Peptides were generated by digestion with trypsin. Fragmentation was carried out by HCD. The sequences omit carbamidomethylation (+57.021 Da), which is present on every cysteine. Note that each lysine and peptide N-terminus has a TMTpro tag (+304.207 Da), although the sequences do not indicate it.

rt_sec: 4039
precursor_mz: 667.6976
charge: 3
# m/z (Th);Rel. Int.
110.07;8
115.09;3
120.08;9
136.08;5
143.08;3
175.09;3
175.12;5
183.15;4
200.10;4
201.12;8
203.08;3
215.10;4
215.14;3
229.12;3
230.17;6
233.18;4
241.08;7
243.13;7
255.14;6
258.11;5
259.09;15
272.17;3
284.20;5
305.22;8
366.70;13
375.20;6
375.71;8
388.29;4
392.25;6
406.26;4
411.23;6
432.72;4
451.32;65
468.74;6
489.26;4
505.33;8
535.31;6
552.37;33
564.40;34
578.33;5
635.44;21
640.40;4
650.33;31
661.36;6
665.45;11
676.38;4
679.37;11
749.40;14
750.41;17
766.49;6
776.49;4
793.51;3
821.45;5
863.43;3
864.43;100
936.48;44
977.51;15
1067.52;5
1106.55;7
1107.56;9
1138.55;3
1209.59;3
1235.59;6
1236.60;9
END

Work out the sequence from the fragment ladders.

Given a precursor m/z of 667.6976 and a charge of 3+, the neutral mass equals 2000.071 Da.

From the C-terminus, the y series, with water plus one proton (19.018) as its origin:
y1 451.32: +432.30 = K(+304.21)
y2 564.40: +113.08 = L/I
y3 635.44: +71.04 = A
y4 766.49: +131.05 = M
Whole peptide (MH+) minus the last y ion: 1234.59 = an unassigned stretch

The b series is read from the N-terminus and starts from a proton (1.007):
b1 406.26: +405.25 = T with the terminal +304.21
b2 535.31: +129.05 = E
b3 650.33: +115.02 = D
b4 749.40: +99.07 = V
b5 864.43: +115.03 = D
b6 977.51: +113.08 = L/I
b7 1106.55: +129.04 = E
b8 1235.59: +129.04 = E

The peptide TEDVDIEEMALK is the match, with a theoretical mass of 2000.063 Da. The masses do not tell L from I, so that choice is not read from the ladders.

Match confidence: 99%
Explained peaks: y1 +K 451.32, y2 +L 564.40, y3 +A 635.44, y4 +M 766.49, y9++ 676.38, b1 +T 406.26, b2 +E 535.31, b3 +D 650.33, b4 +V 749.40, b5 +D 864.43, b6 +I 977.51, b7 +E 1106.55, b8 +E 1235.59, MA-CO internal 175.09, DI-CO internal 201.12, MA internal 203.08, DV internal 215.10, IE-CO internal 215.14, DI internal 229.12, EE-H2O internal 241.08, IE internal 243.13, EE internal 259.09, whole tag 305.22, b7 iso1 1107.56, b8 iso1 1236.60